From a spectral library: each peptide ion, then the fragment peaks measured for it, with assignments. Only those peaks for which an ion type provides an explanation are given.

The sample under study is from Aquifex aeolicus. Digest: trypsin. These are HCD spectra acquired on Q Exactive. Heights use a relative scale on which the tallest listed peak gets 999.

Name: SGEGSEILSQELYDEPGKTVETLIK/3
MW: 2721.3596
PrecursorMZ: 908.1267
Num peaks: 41
187.071 374 GE internal
197.128 209 TL-H2O internal
199.072 87 SE-H2O internal
201.123 111 LS internal
215.138 135 TL internal
217.081 88 SE internal
244.092 117 GEG internal
256.092 145 b3-H2O
260.196 115 y2
274.103 301 b3
331.126 75 b4
345.141 104 SQE internal
400.147 101 b5-H2O
418.154 88 b5
458.226 162 LSQE internal
529.186 281 b6-H2O
543.324 107 y10++
547.198 251 b6
612.338 95 PGKTVE internal
632.289 150 a7
642.272 202 b7-H2O
660.282 249 b7
746.898 151 y13++
755.360 92 b8-H2O
867.957 178 y15++
902.455 155 parent-NH3+++
923.481 152 y16-NH3++
931.993 209 y16++
975.506 967 y17++
1032.051 999 y18++
1085.665 547 y10
1088.589 509 y19++
1144.614 102 y20-NH3++
1153.111 243 y20++
1196.643 173 y21++
1214.705 176 y11
1225.143 278 y22++
1329.719 235 y12
1492.791 244 y13
1605.852 106 y14
2002.926 92 b19-H2O
ID confidence: 99%

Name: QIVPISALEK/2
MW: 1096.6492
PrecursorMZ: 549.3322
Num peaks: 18
214.155 343 a2
224.139 245 b2-H2O
225.123 131 b2-NH3
242.150 206 b2
258.145 82 y2-H2O
272.160 43 ISA internal
323.207 177 b3-H2O
341.217 66 b3
369.215 75 PISA internal
379.226 410 y7++
389.239 45 y3
482.299 70 PISAL internal
540.326 372 parent-H2O++
547.308 264 y5
611.341 41 PISALE internal
660.387 101 y6
757.444 999 y7
856.511 345 y8
ID confidence: 99%